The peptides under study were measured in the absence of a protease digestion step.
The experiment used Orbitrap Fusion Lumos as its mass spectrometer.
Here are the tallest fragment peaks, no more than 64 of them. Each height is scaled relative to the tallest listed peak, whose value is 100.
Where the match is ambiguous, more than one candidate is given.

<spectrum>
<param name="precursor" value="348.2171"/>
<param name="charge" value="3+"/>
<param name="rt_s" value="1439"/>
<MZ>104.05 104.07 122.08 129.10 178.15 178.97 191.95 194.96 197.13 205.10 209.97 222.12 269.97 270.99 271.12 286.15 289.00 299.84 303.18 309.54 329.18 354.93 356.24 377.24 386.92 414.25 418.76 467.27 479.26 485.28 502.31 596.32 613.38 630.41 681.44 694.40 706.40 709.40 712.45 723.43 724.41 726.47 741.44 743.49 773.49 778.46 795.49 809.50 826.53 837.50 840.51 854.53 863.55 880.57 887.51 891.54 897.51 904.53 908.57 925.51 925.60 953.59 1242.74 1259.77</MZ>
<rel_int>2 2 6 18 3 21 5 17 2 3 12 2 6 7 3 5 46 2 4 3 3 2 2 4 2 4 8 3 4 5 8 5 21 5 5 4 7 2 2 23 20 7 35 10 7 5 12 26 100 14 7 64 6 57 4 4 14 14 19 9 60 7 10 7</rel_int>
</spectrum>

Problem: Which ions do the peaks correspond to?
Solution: 286.15 -> b2 +RE | 414.25 -> b3 +K | 485.28 -> b4 +A | 613.38 -> b5 +K | 741.44 -> b6 +Q | 854.53 -> b7 +L | 953.59 -> b8 +V | 467.27 -> b4-H2O | 723.43 -> b6-H2O | 724.41 -> b6-NH3 | 837.50 -> b7-NH3 | 418.76 -> b7-H2O 2+ | 826.53 -> a7 | 925.60 -> a8 | 329.18 -> int(EKA)

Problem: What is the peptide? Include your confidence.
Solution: REKAKQLVA, 99%

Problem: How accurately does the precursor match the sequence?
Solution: Compared with the calculated m/z (348.2171), the error amounts to 0.0 ppm.